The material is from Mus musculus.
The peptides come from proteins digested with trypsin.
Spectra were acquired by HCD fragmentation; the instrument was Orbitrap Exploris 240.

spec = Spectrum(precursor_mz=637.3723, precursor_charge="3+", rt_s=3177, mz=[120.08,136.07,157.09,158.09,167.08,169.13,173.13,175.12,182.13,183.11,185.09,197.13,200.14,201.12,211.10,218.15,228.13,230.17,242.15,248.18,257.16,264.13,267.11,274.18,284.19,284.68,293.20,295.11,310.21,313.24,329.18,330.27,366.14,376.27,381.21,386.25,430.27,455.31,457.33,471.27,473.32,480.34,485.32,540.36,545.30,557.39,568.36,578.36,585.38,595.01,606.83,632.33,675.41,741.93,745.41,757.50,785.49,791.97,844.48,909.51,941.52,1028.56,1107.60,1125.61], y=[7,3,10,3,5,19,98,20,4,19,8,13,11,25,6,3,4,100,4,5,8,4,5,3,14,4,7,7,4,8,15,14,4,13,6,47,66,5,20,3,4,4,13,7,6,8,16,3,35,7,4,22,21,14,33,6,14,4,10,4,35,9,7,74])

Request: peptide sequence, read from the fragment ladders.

In neutral form, the 3+ precursor at m/z 637.3723 has a mass of 1909.095 Da.

Here is the y series, read from the C-terminus and starting from water plus a proton (19.018):
y1 175.12: +156.10 = R
y2 274.18: +99.06 = V
y? 430.27: +156.09 = a gap, perhaps R, or G + V
y? 545.30: +115.03 = D
y? 632.33: +87.03 = S
y? 745.41: +113.08 = L/I
y? 844.48: +99.07 = V
y? 941.52: +97.04 = P
y? 1028.56: +87.04 = S
y? 1125.61: +97.05 = P
Subtracting the last y ion from MH+: 784.49 = a gap (residues unknown)

The b series goes from the N-terminus, and its starting value is a proton (1.007):
b2 201.12: +200.11 = a gap, perhaps L/I + S, or T + V
b3 329.18: +128.06 = Q
b5 785.49: +456.31 = a gap, perhaps K(+229.16) + V

So far the sequence reads [200.11 Da]Q[456.31 Da]PSPVLSD[156.09 Da]VR, with masses in place of the unread parts. Read L as L or I.

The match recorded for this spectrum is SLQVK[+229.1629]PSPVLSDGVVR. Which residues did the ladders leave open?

200.11 Da is SL, whose residues add up to 200.116.
456.31 Da is VK[+229.1629], whose residues add up to 456.326.
156.09 Da is GV, whose residues add up to 156.090.
Peptide mass: 1909.120 Da (calculated).

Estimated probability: 99%
Labelled peaks: 157.09 -> int(GV) | 158.09 -> y1-NH3 | 167.08 -> int(PS-H2O) | 169.13 -> int(PV-CO) | 173.13 -> a2 | 175.12 -> y1 | 183.11 -> b2-H2O | 185.09 -> int(PS) | 197.13 -> int(PV) | 200.14 -> int(QV-CO) | 201.12 -> b2 | 228.13 -> int(QV) | 230.17 -> whole tag | 242.15 -> int(LQ) | 257.16 -> y2-NH3 | 274.18 -> y2 | 310.21 -> int(PVL) | 329.18 -> b3 | 381.21 -> int(PSPV) | 430.27 -> y4 | 455.31 -> int(K[+229.1629]P) | 457.33 -> int(VK[+229.1629]) | 471.27 -> y9++ | 545.30 -> y5 | 585.38 -> int(QVK[+229.1629]) | 632.33 -> y6 | 741.93 -> y12++ | 745.41 -> y7 | 757.50 -> a5 | 785.49 -> b5 | 844.48 -> y8 | 941.52 -> y9 | 1028.56 -> y10 | 1107.60 -> y11-H2O | 1125.61 -> y11